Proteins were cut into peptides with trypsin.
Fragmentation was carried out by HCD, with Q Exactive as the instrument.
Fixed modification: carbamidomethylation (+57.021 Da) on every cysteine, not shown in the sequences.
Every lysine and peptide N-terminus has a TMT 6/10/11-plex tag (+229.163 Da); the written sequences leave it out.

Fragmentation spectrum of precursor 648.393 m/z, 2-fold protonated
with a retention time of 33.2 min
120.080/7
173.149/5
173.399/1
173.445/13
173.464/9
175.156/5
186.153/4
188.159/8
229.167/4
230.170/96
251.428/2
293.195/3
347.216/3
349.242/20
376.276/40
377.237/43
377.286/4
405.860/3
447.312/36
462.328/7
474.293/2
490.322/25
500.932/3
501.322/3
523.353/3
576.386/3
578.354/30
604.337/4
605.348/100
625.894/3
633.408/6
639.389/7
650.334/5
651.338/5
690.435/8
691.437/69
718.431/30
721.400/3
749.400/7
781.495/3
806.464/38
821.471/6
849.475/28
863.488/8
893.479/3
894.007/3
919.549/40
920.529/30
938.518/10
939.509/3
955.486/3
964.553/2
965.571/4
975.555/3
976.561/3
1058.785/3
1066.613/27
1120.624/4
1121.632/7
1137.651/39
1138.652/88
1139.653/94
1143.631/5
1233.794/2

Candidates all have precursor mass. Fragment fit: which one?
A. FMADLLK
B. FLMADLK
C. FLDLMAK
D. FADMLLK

Answer C: FLDLMAK. b and y ions with a match: 4 for A, 6 for B, 11 for C and 4 for D.

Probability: 99%
Ion assignments: 605.348 [b3]; 230.170 [tag ion]; 691.437 [y4]; 377.237 [b1]; 919.549 [y6]; 376.276 [y1]; 806.464 [y5]; 447.312 [y2]; 718.431 [b4]; 578.354 [y3]; 849.475 [b5]; 490.322 [b2]; 349.242 [a1]; 690.435 [a4]; 120.080 [Imm-F]; 462.328 [a2]; 639.389 [prec-H2O^2+]